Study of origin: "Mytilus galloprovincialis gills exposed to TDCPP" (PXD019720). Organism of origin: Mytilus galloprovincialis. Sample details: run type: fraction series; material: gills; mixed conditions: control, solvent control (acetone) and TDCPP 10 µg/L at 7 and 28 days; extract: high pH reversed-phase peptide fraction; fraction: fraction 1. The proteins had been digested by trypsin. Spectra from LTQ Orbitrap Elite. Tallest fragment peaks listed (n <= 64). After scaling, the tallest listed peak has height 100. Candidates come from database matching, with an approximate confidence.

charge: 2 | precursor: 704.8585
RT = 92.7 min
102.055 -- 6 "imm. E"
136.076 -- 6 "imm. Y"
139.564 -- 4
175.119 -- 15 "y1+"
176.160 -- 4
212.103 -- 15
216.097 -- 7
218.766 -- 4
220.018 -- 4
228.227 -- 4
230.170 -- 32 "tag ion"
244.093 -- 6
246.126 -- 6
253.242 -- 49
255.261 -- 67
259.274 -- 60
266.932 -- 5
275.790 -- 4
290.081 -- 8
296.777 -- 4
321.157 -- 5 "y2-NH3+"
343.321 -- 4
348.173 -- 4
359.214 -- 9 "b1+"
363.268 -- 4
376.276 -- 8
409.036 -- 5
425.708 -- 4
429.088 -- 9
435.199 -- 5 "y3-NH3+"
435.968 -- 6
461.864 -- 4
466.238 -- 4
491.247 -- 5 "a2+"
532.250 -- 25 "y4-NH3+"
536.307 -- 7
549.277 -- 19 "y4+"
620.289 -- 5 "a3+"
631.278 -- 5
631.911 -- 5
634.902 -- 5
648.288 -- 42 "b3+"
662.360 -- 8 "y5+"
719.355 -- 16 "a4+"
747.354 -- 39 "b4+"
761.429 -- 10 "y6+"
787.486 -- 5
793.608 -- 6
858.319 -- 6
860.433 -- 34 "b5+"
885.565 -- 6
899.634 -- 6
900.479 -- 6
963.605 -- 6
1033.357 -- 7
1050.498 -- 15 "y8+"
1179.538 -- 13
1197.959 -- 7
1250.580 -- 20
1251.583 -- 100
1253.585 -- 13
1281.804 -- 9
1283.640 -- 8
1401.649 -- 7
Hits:
1. [TMT6plex]-EC[Carbamidomethyl]EVLPNYR: 99%
Modifications: a TMT 6/10/11-plex tag on the N-terminus and carbamidomethylation on C2
Monoisotopic mass: 1407.7019 Da
Protein match: P-type domain-containing protein (MGAL_10B015220, A0A8B6D9K2)
Organism: Mytilus galloprovincialis
Neutral mass: 1407.702 Da
Residues the ladder does not order: C2-E3, P6-Y8